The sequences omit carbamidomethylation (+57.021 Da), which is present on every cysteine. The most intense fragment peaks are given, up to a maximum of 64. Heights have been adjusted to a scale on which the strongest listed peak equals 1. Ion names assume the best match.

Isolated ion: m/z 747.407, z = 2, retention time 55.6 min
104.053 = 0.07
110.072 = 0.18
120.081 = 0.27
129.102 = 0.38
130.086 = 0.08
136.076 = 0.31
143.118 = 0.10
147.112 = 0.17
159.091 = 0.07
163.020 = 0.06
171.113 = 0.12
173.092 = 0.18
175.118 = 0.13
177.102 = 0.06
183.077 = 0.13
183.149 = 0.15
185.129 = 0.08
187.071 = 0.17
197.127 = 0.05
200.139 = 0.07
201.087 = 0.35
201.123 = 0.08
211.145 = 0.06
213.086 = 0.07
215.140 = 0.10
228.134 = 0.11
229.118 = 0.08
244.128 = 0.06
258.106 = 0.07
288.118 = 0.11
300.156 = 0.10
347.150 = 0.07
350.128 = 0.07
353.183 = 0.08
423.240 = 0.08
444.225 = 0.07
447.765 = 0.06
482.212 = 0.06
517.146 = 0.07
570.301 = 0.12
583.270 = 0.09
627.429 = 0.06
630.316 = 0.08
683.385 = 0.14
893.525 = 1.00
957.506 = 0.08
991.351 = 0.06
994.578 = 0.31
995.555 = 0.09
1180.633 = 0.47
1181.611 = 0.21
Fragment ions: 175.118 = y1 +R | 423.240 = y3 +TF | 570.301 = y4 +F | 683.385 = y5 +L | 893.525 = y7 +PI | 994.578 = y8 +T | 1180.633 = y10 +GE | 201.087 = b2 +EA | 183.077 = b2-18 | 353.183 = b4-18 | 583.270 = b6-18 | 173.092 = a2 | 143.118 = int. LG-28 | 171.113 = int. LG | 183.149 = int. PI-28 | 185.129 = int. AL | 187.071 = int. GE | 211.145 = int. PI | 288.118 = int. GET | 300.156 = int. LGE | 120.081 = immonium F
Proposed peptide: EALGETPILFTFR
Assignment confidence: very high
Theoretical neutral mass: 1492.7926 Da | Explained intensity: 58% | Bond coverage: 8 of 12 | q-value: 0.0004 | From protein: 3-dehydroquinate dehydratase (aroD, B0MDV6) | Protein positions: 70-82 | Taxon: Anaerostipes caccae | Precursor neutral mass: 1492.799 Da | Order not fixed by the main ion series: E1-A2, G4-E5, P7-I8, T11-F12

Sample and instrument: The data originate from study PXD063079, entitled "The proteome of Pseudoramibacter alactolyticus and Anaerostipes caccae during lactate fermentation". Species listed for the study: Anaerostipes caccae and Pseudoramibacter alactolyticus. Recorded for this sample: material: cells; time: mid-exponential phase. Digested with trypsin. How were the spectra acquired? On Q Exactive, using HCD.